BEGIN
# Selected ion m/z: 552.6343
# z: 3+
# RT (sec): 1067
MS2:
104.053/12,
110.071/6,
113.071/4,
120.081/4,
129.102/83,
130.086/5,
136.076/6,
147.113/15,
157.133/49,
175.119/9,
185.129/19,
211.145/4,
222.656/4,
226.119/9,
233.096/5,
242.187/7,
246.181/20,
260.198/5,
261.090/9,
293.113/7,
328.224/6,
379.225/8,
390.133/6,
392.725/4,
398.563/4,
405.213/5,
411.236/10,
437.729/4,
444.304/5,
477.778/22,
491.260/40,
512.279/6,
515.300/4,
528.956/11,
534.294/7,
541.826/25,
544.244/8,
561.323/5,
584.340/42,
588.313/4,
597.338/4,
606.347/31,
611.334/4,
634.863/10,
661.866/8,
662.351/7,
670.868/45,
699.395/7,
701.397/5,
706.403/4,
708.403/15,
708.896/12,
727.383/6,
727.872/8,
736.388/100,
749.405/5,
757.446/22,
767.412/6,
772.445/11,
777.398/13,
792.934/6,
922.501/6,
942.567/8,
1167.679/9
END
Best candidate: AIMEEKGLPQDRLR
Assignment confidence: 0.99
Lower-ranked matches: nothing close
Modified residues: none | Formula: C70H122N22O22S | Bonds covered: 9 of 13 | From protein: Monogalactosyldiacylglycerol synthase (Amuc_0973, B2UQS0) | Position in protein: 163-176 | Organism: Akkermansia muciniphila | Measured neutral mass: 1654.881 Da | Residues whose order the peaks leave open: G7-L8, P9-D11, R12-L13
Labelled peaks:
104.053	imm(M)
157.133	a2
175.119	y1
185.129	b2
211.145	int. LP
222.656	y3 2+
226.119	int. PQ
233.096	int. ME-CO
261.090	int. ME
390.133	int. MEE
392.725	y6 2+
444.304	y3
477.778	y8 2+
491.260	y12 3+
528.956	y13 3+
541.826	y9 2+
597.338	y10-H2O 2+
606.347	y10 2+
661.866	y11-H2O 2+
662.351	y11-NH3 2+
670.868	y11 2+
727.383	y12-H2O 2+
727.872	y12-NH3 2+
736.388	y12 2+
767.412	y6-NH3
792.934	y13 2+
Likely co-fragmented peptide: IKFTPQGKPVVTDVK (3+), giving y1 147.113, b2 242.187, y2 246.181, y5 561.323, y7 757.446, y9 942.567, y11 1167.679

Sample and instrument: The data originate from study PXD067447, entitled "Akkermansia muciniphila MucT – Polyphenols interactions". Species: Akkermansia muciniphila ATCC BAA-835. Experimental condition: strain: MucT (ATCC BAA-835); material: cells; medium: basal medium; treatment: vehicle control; time: 12 h. The proteins underwent trypsin digestion. Measured on Orbitrap Exploris 480 (HCD).